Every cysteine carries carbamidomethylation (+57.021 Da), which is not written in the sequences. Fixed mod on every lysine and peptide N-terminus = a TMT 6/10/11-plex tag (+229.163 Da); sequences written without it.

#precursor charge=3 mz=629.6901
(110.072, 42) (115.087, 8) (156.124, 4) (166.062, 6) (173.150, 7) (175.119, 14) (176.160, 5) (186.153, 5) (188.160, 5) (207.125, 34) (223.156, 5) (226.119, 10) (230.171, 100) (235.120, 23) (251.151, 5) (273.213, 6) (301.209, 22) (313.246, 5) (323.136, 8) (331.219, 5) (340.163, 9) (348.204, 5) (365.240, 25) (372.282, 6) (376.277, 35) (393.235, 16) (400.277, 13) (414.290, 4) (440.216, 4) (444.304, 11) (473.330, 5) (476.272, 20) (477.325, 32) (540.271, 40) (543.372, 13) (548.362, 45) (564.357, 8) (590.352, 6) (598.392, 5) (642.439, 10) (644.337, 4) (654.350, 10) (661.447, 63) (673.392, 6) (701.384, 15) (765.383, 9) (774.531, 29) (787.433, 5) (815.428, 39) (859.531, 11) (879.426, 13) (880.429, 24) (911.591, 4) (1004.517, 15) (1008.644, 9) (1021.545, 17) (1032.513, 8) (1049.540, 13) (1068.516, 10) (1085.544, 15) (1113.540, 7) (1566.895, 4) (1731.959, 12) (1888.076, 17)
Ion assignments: 376.277 = y1; 477.325 = y2; 548.362 = y3; 661.447 = y4; 774.531 = y5; 911.591 = y6; 1008.644 = y7; 393.235 = b1; 540.271 = b2; 765.383 = b4; 879.426 = b5; 1113.540 = b7; 476.272 = b2-CH4SO; 701.384 = b4-CH4SO; 815.428 = b5-CH4SO; 1049.540 = b7-CH4SO; 365.240 = a1; 1085.544 = a7; 340.163 = int(PQN); 348.204 = int(PHI); 110.072 = imm(H); 230.171 = cleaved tag
Candidate peptides:
1) YM[Oxidation]PQNPHIIATK: secure, 99%
PTMs: oxidation on M2
Chemical formula: C80[13C]8H141N19[15N]2O22S
Theoretical neutral mass: 1886.0490 Da
Precursor mass error: -0.3 ppm
Matched intensity: 59%
Backbone bonds with an ion: 10 of 11
Organism: Homo sapiens
Observed mass: 1886.048 Da
Residues whose order the peaks leave open: P3-Q4

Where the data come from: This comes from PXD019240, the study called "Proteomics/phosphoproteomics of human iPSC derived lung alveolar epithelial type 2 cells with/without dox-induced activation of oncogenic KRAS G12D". Sample source (organism): Homo sapiens. The peptides come from proteins digested with trypsin. MS/MS acquired on Q Exactive HF-X. Processing: isotope clusters collapsed and converted to charge 1; other peaks left as measured.